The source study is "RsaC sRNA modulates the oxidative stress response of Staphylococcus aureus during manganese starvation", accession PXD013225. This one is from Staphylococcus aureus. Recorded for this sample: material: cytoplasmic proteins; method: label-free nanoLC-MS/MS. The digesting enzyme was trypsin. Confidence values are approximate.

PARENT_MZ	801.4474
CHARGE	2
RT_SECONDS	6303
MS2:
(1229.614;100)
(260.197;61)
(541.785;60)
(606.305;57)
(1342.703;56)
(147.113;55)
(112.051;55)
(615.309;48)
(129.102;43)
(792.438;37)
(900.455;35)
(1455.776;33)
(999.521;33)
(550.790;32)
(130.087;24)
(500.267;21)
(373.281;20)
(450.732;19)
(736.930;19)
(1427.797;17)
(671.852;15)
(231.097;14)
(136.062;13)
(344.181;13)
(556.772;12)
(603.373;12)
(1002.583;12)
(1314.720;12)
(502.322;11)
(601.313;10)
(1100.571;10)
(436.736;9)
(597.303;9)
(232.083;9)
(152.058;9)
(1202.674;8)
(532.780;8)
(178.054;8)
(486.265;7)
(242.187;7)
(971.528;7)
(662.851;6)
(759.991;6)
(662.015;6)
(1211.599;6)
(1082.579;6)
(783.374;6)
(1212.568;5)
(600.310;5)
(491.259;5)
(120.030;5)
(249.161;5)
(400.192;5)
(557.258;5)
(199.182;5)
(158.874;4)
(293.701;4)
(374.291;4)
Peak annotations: 1229.614 b13+ | 260.197 y2+ | 541.785 b12-H2O++ | 606.305 b13-H2O++ | 1342.703 b14+ | 147.113 y1+ | 615.309 b13++ | 129.102 y1-H2O+ | 792.438 p-H2O++ | 900.455 b10+ | 1455.776 b15+ | 999.521 b11+ | 550.790 b12++ | 130.087 y1-NH3+ | 500.267 b11++ | 373.281 y3+ | 450.732 b10++ | 736.930 y15++ | 671.852 b14++ | 231.097 int TE | 344.181 int TEI | 603.373 y5+ | 1002.583 y10+ | 502.322 y4+ | 1100.571 b12+ | 242.187 y2-H2O+ | 971.528 a11+ | 662.851 b14-H2O++ | 1211.599 b13-H2O+ | 783.374 b9-H2O+ | 600.310 b6+ | 491.259 b11-H2O++ | 400.192 b4+
Shortlist:
1. EGGRTVGSGVVTEIIK [0.99]
PTMs: none | Elemental formula: C68H120N20O24 | Calculated mass: 1600.8784 Da | Precursor mass error: +1.1 ppm | Explained intensity: 79% | Cleavages seen: 9 of 15 | Protein match: Elongation factor Tu (tuf, P64028) | Observed mass: 1600.880 Da | Order not fixed by the main ion series: G2-R4, T5-V6, G7-V10